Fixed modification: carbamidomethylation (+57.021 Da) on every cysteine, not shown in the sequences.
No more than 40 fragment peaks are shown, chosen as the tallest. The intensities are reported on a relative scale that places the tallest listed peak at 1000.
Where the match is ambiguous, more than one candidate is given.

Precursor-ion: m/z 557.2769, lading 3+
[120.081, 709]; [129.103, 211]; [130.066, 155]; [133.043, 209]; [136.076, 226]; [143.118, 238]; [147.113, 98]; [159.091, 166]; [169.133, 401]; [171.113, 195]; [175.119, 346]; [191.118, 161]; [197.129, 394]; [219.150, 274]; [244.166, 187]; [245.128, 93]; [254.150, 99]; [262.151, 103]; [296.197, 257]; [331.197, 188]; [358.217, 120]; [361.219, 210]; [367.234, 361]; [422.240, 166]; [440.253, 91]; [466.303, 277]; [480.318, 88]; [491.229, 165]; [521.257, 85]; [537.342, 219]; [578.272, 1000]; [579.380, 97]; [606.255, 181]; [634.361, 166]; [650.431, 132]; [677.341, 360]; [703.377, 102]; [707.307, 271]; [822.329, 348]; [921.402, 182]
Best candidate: YPFLLCAQVGCVSR
Reliability: 99%
PTMs: only the fixed ones; Chemical formula: C74H116N20O20S2; Monoisotopic mass: 1668.8116 Da; Precursor error: -1.6 ppm; Explained intensity: 36%; Bond coverage: 6 of 13; From protein: Invasion associated locus B family protein (Pden_1381, A1B1T8); Protein's organism: Paracoccus denitrificans; Observed mass: 1668.809 Da; Stretches of unproven order: Y1-L5, C6-Q8, G10-C11
Marked peaks:
| m/z | ion |
|---|---|
| 578.272 | y5 |
| 120.081 | imm(F) |
| 677.341 | y6 |
| 175.119 | y1 |
| 136.076 | imm(Y) |
| 361.219 | y3 |
| 133.043 | imm(C(cam)) |
| 634.361 | b5 |
| 262.151 | y2 |

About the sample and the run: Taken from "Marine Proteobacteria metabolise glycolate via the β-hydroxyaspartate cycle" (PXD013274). Sample origin: Paracoccus denitrificans PD1222. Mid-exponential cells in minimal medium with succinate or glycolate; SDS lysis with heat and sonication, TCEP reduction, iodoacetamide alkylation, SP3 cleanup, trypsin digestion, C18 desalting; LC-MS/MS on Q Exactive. Sample details: strain: PD1222; material: cells; time: mid-exponential phase; extract: SDS lysate, tryptic peptides (SP3). Cleavage enzyme: trypsin. Analysis was carried out on Q Exactive.